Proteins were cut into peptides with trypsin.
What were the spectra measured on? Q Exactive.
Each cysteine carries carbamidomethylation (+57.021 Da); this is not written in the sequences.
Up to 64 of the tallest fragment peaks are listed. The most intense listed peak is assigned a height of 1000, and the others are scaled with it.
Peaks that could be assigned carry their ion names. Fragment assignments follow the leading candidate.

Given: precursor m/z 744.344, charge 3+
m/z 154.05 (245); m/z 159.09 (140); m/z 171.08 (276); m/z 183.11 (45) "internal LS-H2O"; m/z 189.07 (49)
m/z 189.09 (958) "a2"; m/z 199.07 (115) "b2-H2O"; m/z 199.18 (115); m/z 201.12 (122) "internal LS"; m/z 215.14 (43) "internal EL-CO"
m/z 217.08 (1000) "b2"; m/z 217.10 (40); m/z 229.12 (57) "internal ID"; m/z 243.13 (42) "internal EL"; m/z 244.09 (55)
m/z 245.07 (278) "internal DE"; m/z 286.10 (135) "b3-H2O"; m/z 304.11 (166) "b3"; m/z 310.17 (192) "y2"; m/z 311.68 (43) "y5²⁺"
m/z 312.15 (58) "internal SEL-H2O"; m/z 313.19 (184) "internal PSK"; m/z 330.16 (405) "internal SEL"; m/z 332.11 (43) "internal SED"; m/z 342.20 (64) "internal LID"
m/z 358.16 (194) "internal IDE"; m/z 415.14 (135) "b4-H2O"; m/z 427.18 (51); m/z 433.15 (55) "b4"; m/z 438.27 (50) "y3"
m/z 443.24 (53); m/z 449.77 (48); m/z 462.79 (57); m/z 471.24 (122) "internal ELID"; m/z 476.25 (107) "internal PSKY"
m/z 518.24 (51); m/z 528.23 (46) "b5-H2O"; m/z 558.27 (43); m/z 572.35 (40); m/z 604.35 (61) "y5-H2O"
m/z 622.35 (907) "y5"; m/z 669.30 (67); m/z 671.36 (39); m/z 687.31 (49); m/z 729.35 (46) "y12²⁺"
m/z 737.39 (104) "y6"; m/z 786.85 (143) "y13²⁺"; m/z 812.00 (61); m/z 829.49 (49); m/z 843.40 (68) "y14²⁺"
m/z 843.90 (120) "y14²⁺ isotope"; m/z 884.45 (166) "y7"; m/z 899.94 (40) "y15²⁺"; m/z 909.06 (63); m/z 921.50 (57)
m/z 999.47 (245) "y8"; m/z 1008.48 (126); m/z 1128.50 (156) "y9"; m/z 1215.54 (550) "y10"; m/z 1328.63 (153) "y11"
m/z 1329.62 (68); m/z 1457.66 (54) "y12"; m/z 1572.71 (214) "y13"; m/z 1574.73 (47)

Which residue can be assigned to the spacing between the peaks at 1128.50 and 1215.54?
The gap amounts to 87.04; the matching residue is serine (S) at residue mass 87.03.

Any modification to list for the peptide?
None.

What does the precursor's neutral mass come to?
2230.010 Da, calculated as (m/z − 1.00728) × 3.

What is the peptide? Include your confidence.
* SESELIDELSEDFDPSKYK - 99%

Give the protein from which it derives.
Calpastatin (CAST, F6WXA7, Macaca mulatta), residues 440 to 458; it is shared, with other genes numbering 1.

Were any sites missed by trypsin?
The count is 1, after K17.

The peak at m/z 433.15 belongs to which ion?
m/z 433.15 is due to b4, that is, the first 4 residues (SESE), charge 1+.